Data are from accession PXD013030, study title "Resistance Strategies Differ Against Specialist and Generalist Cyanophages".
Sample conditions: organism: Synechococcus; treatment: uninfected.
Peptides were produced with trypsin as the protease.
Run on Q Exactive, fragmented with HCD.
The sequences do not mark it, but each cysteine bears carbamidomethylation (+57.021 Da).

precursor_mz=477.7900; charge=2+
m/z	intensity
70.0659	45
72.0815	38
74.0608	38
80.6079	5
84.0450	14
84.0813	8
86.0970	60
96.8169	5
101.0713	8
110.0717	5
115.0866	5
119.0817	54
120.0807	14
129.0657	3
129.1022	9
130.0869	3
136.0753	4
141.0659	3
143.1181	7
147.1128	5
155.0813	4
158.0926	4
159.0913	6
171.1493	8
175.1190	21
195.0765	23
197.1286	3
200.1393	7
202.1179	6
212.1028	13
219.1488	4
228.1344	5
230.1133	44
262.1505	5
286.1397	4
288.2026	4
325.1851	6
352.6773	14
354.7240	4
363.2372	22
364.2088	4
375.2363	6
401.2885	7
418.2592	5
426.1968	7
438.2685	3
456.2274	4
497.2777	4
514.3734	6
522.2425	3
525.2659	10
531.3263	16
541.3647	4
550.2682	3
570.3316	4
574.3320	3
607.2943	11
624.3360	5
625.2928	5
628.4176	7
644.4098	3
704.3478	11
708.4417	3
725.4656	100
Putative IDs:
1. TQPNLLIR: very high, 99%
Modifications: none | Chemical formula: C42H75N13O12 | Monoisotopic mass: 953.5658 Da | Measured neutral mass: 953.565 Da | Residues the ladder does not order: T1-Q2
Annotation: {"70.0659": "imm. P", "74.0608": "a1", "84.0450": "imm. Q-NH3", "86.0970": "imm. L/I", "101.0713": "imm. Q", "158.0926": "y1-NH3", "175.1190": "y1", "200.1393": "int NL-CO", "202.1179": "a2", "212.1028": "b2-H2O", "228.1344": "int NL", "230.1133": "b2", "288.2026": "y2", "325.1851": "int PNL", "354.7240": "y6-NH3^2", "363.2372": "y6^2", "401.2885": "y3", "438.2685": "int PNLL", "514.3734": "y4", "628.4176": "y5", "708.4417": "y6-NH3", "725.4656": "y6"}